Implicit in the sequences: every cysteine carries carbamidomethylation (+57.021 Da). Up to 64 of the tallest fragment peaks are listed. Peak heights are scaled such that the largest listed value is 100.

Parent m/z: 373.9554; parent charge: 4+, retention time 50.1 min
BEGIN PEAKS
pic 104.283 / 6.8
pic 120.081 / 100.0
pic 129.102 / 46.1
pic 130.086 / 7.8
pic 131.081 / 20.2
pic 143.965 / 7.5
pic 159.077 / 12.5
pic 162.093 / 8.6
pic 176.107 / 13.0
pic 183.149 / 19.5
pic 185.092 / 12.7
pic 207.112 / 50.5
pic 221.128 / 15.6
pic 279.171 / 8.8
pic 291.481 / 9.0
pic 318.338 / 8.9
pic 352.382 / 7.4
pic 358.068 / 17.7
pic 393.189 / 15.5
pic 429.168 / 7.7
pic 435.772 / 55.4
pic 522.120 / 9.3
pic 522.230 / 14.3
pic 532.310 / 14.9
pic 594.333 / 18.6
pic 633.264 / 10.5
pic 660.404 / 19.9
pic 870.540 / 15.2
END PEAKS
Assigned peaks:
y4	532.31
y5	660.40
y7	870.54
y7^2	435.77
y10^2	594.33
b2	159.08
y1-H2O	129.10
y1-NH3	130.09
a2	131.08
F immonium	120.08
Best hit: ASFTTDPLKEKQK - fairly confident, 90%
Modified residues: none | Elemental formula: C66H109N17O22 | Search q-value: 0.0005 | Observed mass: 1491.792 Da | Stretches of unproven order: A1-S2, T4-D6, P7-L8, E10-K13

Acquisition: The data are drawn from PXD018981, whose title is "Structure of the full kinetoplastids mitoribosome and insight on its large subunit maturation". The study covers Leishmania tarentolae and Trypanosoma cruzi cruzi. For digestion, trypsin was used. Run on Q Exactive.